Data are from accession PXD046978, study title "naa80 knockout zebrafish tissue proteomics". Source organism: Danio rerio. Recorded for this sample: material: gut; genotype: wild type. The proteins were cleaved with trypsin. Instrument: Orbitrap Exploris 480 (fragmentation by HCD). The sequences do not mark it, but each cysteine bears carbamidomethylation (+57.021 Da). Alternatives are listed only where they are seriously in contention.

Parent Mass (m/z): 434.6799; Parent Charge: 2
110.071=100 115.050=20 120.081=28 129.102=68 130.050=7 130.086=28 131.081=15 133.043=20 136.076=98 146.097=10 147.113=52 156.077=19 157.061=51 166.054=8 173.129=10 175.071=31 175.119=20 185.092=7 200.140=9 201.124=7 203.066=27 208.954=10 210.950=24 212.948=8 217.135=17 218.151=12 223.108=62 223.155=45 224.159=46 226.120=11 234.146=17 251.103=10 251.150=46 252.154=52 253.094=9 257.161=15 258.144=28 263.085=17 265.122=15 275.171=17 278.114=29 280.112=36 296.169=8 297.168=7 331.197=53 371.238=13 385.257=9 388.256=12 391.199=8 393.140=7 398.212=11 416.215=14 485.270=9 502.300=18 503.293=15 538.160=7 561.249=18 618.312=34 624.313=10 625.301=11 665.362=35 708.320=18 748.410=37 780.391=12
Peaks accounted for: 147.113 y1 +K, 234.146 y2 +S, 331.197 y3 +P, 561.249 y5 +DD, 708.320 y6 +F, 538.160 b4, 129.102 y1-18, 130.086 y1-17, 133.043 a1, 280.112 a2, 120.081 immonium F
Suggested sequence: CFDDPSK [98%]
Theoretical neutral mass: 867.3433 Da; Matched intensity: 23%; Cleavages seen: 5 of 6; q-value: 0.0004; Taxon: Danio rerio; Precursor neutral mass: 867.345 Da; Peptide ends: one end was not made by the enzyme